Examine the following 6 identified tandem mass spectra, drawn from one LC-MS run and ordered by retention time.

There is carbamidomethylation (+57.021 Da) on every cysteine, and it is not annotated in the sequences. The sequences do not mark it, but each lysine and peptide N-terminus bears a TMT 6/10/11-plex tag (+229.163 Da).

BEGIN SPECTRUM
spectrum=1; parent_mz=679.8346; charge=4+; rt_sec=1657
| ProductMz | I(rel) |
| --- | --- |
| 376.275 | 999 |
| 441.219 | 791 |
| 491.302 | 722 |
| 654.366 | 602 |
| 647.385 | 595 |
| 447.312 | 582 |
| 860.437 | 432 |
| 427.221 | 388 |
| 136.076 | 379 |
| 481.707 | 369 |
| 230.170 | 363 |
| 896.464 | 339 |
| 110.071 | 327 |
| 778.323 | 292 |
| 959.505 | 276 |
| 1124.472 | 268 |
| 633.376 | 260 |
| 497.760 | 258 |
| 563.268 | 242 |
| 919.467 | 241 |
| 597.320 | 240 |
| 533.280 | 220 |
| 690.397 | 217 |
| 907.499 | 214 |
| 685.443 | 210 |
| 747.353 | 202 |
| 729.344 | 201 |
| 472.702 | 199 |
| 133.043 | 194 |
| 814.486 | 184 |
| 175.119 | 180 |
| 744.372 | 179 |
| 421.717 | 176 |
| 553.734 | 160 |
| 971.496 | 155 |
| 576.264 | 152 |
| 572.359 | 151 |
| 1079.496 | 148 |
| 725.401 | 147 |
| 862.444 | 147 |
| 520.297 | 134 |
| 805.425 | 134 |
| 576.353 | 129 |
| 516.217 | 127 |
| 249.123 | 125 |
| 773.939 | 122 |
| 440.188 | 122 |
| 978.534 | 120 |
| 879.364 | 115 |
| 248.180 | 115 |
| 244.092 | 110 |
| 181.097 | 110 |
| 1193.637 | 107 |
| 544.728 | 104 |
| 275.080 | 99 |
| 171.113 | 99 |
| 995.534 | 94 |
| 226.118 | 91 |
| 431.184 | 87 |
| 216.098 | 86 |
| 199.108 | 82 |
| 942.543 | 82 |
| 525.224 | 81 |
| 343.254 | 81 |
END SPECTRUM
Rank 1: CGESDTTSGIATNPTVGNAYDK (prob. 99%)
Share of listed intensity explained: 36%; Cleavages seen: 11 of 21
Fragment ions:
mz,ion
133.04,imm C(cam)
136.08,imm Y
230.17,tag ion
376.28,y1
491.30,y2
576.26,b3
597.32,y9^2
654.37,y3
725.40,y4
778.32,b5
860.44,y15-NH3^2
879.36,b6
896.46,y6
995.53,y7
1124.47,b9
1193.64,y9

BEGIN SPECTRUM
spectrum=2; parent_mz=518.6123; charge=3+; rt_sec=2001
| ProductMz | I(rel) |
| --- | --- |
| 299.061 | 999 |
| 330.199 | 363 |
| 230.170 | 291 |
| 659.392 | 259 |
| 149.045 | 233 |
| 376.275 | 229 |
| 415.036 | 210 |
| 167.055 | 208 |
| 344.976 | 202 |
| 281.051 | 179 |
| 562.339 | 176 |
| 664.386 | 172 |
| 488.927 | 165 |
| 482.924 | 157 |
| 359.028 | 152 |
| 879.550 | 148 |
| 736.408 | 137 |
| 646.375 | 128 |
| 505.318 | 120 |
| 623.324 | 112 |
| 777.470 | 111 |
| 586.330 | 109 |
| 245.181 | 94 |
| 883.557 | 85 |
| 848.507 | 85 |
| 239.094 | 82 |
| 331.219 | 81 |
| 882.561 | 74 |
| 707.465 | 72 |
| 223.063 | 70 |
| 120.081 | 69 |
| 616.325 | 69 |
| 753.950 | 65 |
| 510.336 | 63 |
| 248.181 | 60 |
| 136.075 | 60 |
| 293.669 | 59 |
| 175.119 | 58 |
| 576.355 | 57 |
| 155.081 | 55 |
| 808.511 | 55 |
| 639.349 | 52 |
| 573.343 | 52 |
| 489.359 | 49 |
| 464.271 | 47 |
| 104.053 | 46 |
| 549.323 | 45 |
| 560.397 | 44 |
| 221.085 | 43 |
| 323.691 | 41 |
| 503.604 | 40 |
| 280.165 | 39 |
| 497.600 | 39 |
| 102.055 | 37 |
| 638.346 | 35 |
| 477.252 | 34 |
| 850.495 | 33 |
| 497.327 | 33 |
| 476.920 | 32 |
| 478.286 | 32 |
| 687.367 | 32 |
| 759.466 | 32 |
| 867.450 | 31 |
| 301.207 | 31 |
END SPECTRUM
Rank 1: TYEIMTPASVGR (prob. 90%)
Share of listed intensity explained: 14%; Cleavages seen: 6 of 11
Fragment ions:
mz,ion
102.06,imm E
104.05,imm M
136.08,imm Y
175.12,y1
230.17,tag ion
293.67,y6^2
331.22,b1
586.33,y6
623.32,b3
736.41,b4
867.45,b5

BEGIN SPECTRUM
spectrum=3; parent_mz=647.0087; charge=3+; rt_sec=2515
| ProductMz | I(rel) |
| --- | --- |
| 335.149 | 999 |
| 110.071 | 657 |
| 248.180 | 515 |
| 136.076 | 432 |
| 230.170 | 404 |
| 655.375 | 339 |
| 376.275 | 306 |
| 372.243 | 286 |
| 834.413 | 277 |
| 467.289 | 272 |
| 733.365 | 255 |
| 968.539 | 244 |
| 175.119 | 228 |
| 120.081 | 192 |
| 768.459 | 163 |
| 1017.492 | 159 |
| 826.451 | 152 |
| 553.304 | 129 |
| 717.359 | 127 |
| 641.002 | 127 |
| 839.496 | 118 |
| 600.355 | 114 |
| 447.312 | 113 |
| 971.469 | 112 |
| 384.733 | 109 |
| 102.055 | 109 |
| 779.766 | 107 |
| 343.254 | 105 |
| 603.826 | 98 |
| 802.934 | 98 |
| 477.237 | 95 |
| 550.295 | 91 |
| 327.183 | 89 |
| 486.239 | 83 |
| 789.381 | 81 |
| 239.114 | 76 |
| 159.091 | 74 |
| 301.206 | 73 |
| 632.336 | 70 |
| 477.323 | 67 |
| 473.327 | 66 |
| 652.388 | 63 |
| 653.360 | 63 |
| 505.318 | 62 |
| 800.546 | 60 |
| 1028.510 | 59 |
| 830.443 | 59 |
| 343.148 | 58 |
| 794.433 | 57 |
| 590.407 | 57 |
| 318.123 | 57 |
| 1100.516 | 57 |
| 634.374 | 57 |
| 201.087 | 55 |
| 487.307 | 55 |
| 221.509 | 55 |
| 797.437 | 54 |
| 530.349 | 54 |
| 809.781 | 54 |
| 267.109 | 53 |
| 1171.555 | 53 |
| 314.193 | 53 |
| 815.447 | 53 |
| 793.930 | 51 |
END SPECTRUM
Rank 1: AAPWLAEHTGLLDCR (prob. 99%)
Share of listed intensity explained: 58%; Cleavages seen: 11 of 14
Fragment ions:
mz,ion
102.06,imm E
110.07,imm H
159.09,imm W
175.12,y1
201.09,internal AE
230.17,tag ion
239.11,internal HT
267.11,internal EH
301.21,b1
318.12,y2-NH3
335.15,y2
372.24,b2
477.24,y8-H2O^2
486.24,y8^2
553.30,b8^2
603.83,b9^2
632.34,b10^2
641.00,precursor-H2O^3
655.38,b4
733.37,y6
768.46,b5
793.93,b13-H2O^2
794.43,b13-H2O^2 M+1
802.93,b13^2
834.41,y7
839.50,b6
968.54,b7
971.47,y8
1100.52,y9
1171.56,y10

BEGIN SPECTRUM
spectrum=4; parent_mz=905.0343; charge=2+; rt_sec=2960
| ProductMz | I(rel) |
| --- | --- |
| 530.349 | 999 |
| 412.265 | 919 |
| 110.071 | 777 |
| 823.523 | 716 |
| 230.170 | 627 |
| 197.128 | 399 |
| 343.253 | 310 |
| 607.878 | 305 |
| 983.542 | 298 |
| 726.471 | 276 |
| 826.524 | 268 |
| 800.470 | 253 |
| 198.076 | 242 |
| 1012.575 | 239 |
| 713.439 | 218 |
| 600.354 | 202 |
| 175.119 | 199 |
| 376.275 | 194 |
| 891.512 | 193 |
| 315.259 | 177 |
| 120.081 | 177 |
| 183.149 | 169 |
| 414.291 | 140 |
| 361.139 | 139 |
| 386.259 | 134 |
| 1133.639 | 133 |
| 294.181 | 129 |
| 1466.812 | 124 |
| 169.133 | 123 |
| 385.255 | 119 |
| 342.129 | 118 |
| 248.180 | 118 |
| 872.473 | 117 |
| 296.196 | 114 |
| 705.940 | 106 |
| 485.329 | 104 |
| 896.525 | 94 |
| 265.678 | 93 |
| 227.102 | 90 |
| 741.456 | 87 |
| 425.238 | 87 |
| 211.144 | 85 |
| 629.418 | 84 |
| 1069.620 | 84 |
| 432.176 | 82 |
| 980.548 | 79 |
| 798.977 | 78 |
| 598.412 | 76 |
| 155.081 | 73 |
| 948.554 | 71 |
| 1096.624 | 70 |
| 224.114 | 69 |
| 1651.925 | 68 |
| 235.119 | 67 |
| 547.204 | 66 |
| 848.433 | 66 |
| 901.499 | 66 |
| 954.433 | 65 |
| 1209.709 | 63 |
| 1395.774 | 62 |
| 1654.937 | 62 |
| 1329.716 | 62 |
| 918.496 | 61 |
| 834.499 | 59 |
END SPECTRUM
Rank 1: IAGELLPGVFHVTAR (prob. 90%)
Share of listed intensity explained: 32%; Cleavages seen: 6 of 14
Fragment ions:
mz,ion
110.07,imm H
120.08,imm F
175.12,y1
230.17,tag ion
315.26,a1
343.25,b1
414.29,b2
600.35,b4
713.44,b5
826.52,b6
896.53,precursor-NH3^2
983.54,y9
1096.62,y10
1209.71,y11
1395.77,y13
1466.81,y14
Likely also present: GVVLSDGKPVANADLEIEFMNHPPVPGK (4+), giving y1 376.28, b2 386.26, b3 485.33, y3 530.35, b4 598.41, y4 629.42, y5 726.47, b6 800.47, y6 823.52

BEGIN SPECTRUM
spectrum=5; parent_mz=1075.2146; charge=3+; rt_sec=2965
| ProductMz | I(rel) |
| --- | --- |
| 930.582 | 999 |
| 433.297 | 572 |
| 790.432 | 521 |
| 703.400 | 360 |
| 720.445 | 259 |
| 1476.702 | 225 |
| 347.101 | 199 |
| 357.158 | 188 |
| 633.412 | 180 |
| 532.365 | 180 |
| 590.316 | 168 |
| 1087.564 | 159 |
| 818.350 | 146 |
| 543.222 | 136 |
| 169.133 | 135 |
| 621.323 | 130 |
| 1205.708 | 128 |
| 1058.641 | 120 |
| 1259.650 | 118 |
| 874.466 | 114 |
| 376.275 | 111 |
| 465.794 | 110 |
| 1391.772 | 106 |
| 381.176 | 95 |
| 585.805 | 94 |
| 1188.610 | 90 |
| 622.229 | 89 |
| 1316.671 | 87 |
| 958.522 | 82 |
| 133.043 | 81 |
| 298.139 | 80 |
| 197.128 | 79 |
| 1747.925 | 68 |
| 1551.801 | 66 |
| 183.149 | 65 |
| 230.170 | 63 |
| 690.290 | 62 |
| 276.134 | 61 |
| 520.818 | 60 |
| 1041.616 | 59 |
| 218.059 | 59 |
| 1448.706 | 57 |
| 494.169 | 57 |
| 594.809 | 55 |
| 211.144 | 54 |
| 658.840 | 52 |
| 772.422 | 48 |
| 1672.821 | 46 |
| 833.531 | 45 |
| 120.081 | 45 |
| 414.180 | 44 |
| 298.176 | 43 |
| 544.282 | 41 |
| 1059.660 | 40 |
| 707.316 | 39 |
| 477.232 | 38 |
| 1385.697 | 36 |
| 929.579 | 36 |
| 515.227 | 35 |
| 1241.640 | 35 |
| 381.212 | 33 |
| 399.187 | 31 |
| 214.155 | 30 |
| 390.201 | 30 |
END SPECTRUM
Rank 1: CSILSPAETAGCPVCGEFQPLSTVGK (prob. 99%)
Share of listed intensity explained: 88%; Cleavages seen: 22 of 25
Fragment ions:
mz,ion
120.08,imm F
133.04,imm C(cam)
169.13,internal PV-CO
183.15,internal PL-CO
197.13,internal PV
211.14,internal PL
218.06,internal GC
230.17,tag ion
276.13,internal FQ
298.14,internal PAE
298.18,internal LSP
347.10,internal CGE
357.16,internal CPV
376.28,y1
390.20,b1
399.19,internal PAET
414.18,internal GCPV
433.30,y2
465.79,y7^2
477.23,b2
494.17,internal CGEF
520.82,y8-H2O^2
532.37,y3
543.22,internal PVCGE
590.32,b3
633.41,y4
690.29,internal PVCGEF
703.40,b4
720.45,y5
772.42,b5-H2O
790.43,b5
833.53,y6
874.47,y14^2
930.58,y7
958.52,b7
1041.62,y8-NH3
1058.64,y8
1087.56,b8
1188.61,b9
1205.71,y9
1241.64,b10-H2O
1259.65,b10
1316.67,b11
1391.77,y11
1448.71,a12
1476.70,b12
1551.80,y12
1672.82,b14
1747.93,y14

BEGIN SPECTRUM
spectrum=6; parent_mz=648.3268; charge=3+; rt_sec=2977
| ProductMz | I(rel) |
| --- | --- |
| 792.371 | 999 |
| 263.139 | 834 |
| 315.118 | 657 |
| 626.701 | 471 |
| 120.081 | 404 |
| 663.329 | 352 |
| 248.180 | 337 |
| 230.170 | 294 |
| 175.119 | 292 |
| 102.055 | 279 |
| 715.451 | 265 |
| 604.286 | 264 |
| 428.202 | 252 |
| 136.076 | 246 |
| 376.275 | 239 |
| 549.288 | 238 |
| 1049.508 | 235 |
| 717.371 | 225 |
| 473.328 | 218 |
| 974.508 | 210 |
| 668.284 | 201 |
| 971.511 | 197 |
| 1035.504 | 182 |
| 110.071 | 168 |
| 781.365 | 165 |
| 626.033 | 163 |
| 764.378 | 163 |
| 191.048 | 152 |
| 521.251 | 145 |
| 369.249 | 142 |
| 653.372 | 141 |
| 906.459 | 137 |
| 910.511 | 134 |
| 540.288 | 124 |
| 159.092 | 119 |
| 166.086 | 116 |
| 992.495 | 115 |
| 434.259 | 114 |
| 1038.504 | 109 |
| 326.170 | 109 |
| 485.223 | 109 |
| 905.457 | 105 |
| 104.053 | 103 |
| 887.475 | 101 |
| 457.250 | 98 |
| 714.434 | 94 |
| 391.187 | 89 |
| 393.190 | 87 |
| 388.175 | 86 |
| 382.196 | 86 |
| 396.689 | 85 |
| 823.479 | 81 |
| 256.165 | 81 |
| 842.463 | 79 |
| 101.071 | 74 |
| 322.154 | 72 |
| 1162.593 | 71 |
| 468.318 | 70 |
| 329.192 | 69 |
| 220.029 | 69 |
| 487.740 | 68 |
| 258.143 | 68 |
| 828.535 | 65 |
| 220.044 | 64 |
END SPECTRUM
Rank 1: GFDNELSGLLM(+15.99)QAM(+15.99)R (prob. 99%)
Share of listed intensity explained: 47%; Cleavages seen: 13 of 14
Fragment ions:
mz,ion
101.07,imm Q
102.06,imm E
104.05,imm M
120.08,imm F
175.12,y1
230.17,tag ion
258.14,internal LSG
322.15,y2
329.19,y3-CH4SO
391.19,y6^2
393.19,y3
434.26,b2
457.25,y4-CH4SO
521.25,y4
549.29,b3
604.29,y5-CH4SO
663.33,b4
668.28,y5
717.37,y6-CH4SO
764.38,a5
781.37,y6
792.37,b5
887.48,y8-CH4SO
905.46,b6
974.51,y9-CH4SO
992.50,b7
1038.50,y9
1049.51,b8
1162.59,b9

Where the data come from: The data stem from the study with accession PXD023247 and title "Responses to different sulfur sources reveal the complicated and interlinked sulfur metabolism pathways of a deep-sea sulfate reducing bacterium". The sample was prepared from Oceanidesulfovibrio marinus. Digest: trypsin. Acquisition details: instrument Q Exactive Plus, fragmentation HCD.